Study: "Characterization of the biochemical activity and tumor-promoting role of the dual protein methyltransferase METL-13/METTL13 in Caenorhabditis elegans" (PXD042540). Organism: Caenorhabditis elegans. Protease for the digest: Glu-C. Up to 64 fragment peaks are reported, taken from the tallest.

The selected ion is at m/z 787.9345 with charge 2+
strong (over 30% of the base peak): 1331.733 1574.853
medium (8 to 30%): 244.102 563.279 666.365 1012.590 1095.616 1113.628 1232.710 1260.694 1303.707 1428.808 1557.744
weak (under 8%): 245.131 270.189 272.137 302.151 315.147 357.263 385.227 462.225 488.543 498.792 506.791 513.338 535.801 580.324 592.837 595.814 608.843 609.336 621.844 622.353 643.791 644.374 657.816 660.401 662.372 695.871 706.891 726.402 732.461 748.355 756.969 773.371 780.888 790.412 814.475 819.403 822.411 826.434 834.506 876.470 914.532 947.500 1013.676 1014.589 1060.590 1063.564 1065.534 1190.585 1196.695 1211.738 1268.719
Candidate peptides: {"TGIIKPGM(+15.99)VVTFAPQ": "98%"}
PTMs: oxidation on M8; Mass error: +0.4 ppm; Intensity explained: 60%; Cleavages seen: 7 of 14; Organism: Caenorhabditis elegans; Precursor neutral mass: 1573.854 Da
What each peak is: b10^2+ = 506.79 | b5 = 513.34 | y5 = 563.28 | y11^2+ = 595.81 | b12-18^2+ = 621.84 | b13^2+ = 666.37 | b10 = 1012.59 | b11-18 = 1095.62 | b11 = 1113.63 | b12-64 = 1196.70 | b12 = 1260.69 | y12 = 1303.71 | b13 = 1331.73 | prec = 1574.85